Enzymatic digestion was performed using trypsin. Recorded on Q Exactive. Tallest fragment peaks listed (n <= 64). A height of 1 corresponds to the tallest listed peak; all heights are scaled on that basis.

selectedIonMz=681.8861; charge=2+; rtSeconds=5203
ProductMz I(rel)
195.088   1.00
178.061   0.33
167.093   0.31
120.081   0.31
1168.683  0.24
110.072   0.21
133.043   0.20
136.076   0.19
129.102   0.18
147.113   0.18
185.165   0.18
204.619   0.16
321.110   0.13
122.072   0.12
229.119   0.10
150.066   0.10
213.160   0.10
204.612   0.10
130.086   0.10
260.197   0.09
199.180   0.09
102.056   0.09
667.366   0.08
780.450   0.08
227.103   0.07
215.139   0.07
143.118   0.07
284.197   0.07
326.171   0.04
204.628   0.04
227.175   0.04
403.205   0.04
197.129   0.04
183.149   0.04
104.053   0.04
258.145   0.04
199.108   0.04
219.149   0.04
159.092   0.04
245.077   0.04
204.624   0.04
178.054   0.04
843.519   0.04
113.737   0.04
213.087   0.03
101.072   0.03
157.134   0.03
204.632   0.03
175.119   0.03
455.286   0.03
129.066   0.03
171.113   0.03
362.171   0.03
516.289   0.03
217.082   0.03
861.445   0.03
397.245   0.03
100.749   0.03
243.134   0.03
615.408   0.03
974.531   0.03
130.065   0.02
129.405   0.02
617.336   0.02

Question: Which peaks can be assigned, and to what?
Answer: 102.056: imm. E, 110.072: imm. H, 129.102: y1-18, 130.086: y1-17, 147.113: y1, 167.093: a2, 195.088: b2, 258.145: y2-18, 326.171: int PDI, 455.286: int IVEL, 615.408: y5, 667.366: int PDIVEL, 843.519: y7, 861.445: b8, 974.531: b9, 1168.683: y10

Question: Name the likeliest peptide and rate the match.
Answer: GHPDIVELLLEK (near certain, 99%)

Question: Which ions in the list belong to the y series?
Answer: y1, y5, y7 and y10.